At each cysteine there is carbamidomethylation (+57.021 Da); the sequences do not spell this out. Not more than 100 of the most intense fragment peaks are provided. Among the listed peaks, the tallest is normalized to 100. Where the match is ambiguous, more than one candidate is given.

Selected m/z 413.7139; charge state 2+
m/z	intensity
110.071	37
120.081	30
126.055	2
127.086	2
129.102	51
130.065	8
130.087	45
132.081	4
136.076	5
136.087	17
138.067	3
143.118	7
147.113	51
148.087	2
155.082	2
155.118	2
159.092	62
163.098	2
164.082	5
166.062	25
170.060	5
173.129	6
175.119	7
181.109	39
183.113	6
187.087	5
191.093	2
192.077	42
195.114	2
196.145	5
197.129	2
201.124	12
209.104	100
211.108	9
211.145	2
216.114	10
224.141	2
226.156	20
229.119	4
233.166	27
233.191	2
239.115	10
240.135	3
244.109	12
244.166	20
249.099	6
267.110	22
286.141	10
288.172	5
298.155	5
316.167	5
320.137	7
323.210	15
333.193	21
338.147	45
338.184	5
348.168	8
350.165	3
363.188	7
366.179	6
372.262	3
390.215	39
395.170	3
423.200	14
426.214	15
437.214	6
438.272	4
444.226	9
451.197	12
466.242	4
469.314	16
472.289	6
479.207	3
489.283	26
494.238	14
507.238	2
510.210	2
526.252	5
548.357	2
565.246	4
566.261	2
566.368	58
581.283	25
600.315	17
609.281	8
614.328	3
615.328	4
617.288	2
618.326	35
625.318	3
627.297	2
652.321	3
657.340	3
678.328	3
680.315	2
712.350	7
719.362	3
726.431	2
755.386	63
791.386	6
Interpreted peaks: 147.113 (y1); 333.193 (y2); 390.215 (y3); 489.283 (y4); 618.326 (y5); 755.386 (y6); 209.104 (b2); 338.147 (b3); 437.214 (b4); 494.238 (b5); 680.315 (b6); 129.102 (y1-18); 130.087 (y1-17); 316.167 (y2-17); 600.315 (y5-18); 191.093 (b2-18); 320.137 (b3-18); 181.109 (a2); 466.242 (a5); 652.321 (a6); 201.124 (EV-28 internal); 211.108 (EV-18 internal); 216.114 (GW-28 internal); 229.119 (EV internal); 239.115 (HE-28 internal); 244.109 (GW internal); 249.099 (HE-18 internal); 267.110 (HE internal); 286.141 (EVG internal); 348.168 (HEV-18 internal); 366.179 (HEV internal); 423.200 (HEVG internal); 110.071 (imm(H)); 159.092 (imm(W))
Shortlist:
1. AHEVGWK | 99%
Mass error: -0.1 ppm | Intensity explained: 60% | Bond coverage: 6 of 6 | Observed mass: 825.413 Da | Order not fixed by the main ion series: none

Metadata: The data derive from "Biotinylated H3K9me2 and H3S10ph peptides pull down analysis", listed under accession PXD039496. The origin of the sample is Mus musculus. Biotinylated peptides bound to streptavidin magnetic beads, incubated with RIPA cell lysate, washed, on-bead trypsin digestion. Sample details: strain: EGFP-SSC cell line; material: spermatogonial stem cell lysate; time: 48 h differentiation co-culture; extract: biotin-streptavidin peptide pull-down, on-bead digest. Digestion protease: trypsin. Mass spectrometer used: Orbitrap Fusion Lumos. These are deconvoluted peaks, so an ion of higher charge, the precursor included, can appear at its 1+ m/z.